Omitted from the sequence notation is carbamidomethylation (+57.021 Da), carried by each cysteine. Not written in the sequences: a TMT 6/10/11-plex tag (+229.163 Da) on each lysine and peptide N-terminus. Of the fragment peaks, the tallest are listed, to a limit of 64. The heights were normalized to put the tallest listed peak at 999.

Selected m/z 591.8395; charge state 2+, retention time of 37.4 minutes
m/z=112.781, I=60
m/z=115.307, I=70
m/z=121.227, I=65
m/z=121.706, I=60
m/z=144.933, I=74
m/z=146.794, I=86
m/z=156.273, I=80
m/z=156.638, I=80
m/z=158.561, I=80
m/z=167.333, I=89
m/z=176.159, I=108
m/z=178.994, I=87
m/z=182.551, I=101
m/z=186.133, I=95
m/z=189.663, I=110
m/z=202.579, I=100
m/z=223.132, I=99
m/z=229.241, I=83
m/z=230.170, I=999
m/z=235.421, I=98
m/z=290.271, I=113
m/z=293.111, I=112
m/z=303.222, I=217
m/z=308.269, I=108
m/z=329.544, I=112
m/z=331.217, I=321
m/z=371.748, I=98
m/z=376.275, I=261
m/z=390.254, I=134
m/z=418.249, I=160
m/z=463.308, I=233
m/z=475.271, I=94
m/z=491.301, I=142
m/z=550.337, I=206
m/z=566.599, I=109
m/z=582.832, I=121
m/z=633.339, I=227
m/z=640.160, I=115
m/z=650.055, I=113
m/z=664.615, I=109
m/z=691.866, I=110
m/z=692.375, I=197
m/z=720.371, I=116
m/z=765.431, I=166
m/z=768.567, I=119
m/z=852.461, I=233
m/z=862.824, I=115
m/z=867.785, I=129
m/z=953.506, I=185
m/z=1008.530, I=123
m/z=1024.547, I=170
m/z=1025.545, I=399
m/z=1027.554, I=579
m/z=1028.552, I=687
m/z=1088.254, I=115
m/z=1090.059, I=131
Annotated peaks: 230.170 whole tag, 331.217 b1+, 376.275 y1+, 463.308 y2+, 852.461 y6+, 633.339 b4+, 303.222 a1+, 550.337 y3+, 692.375 a5+, 765.431 y5+, 418.249 b2+, 491.301 a3+, 390.254 a2+, 582.832 precursor-H2O++, 720.371 b5+
Proposed sequence: TSTNSSK
Estimated confidence: 0.99
Competing matches: none in contention
Modifications: only the fixed ones | Formula: C43[13C]8H89N11[15N]2O18 | Precursor error: -1.1 ppm | Explained intensity: 40% | Cleavages seen: 5 of 6 | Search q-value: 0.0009 | Source protein: Nucleosome-remodeling factor subunit BPTF (BPTF, Q12830) | Protein's organism: Homo sapiens | Measured neutral mass: 1181.664 Da

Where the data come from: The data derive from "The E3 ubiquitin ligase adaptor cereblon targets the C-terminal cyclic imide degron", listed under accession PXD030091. The study's record names Homo sapiens and Bos taurus. Conditions of this sample: strain: MM.1S; material: cells. The protease used was trypsin. For these measurements the instrument was Orbitrap Fusion Lumos and fragmentation was done by HCD.